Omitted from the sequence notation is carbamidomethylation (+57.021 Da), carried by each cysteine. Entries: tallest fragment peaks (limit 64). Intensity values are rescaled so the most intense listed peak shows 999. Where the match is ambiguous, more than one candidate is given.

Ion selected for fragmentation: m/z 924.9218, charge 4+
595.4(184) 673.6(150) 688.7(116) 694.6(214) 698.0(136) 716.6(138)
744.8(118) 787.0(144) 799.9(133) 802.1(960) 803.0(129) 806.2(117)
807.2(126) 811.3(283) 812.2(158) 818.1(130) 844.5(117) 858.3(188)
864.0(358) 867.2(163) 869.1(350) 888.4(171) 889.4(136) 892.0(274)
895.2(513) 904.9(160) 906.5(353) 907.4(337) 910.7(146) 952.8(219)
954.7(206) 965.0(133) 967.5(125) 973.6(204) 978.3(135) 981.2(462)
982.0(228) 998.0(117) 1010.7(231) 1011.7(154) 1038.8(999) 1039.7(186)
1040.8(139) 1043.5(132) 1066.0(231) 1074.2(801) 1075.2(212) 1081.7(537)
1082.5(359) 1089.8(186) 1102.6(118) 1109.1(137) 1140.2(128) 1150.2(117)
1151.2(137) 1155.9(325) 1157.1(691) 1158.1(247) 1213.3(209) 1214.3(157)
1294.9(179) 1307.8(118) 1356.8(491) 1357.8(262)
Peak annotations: y6 (673.6), y16++ (802.1), y18++ (895.2), y19++ (952.8), y20++ (981.2), y22++ (1074.2), y23++ (1155.9), y24++ (1213.3), y25++ (1294.9), y27+++ (906.5), b17++ (694.6), b20++ (869.1), b14 or y21++ (1038.8)
Suggested sequence: VKPEGAGGGGGGGGAYDYADGDGEGGGGGYLRPDALDQAR
Confidence in the match: probable, 90%
PTMs: none
Molecular formula: C154H230N48O59
Calculated mass: 3695.6473 Da
Precursor error: +2.9 ppm
Intensity explained: 36%
Bonds covered: 10 of 39
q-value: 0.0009
From protein: Mre11 DNA-binding domain-containing protein (CHLRE_12g556911v5, A0A2K3D5Q6)
Position in protein: 416-455
Species: Chlamydomonas reinhardtii

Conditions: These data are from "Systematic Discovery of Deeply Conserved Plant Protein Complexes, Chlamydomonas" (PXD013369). This sample is of Chlamydomonas reinhardtii origin. Sample conditions: run type: fraction series; strain: UTEX 2337 (cell wall-less); material: whole cells; extract: nuclear extract (CelLytic PN kit); method: size exclusion fractionation (BioSep-SEC-s4000), Orbitrap Fusion; fraction: 27. Digestion enzyme: trypsin. Fragment tolerance: 0.5 m/z.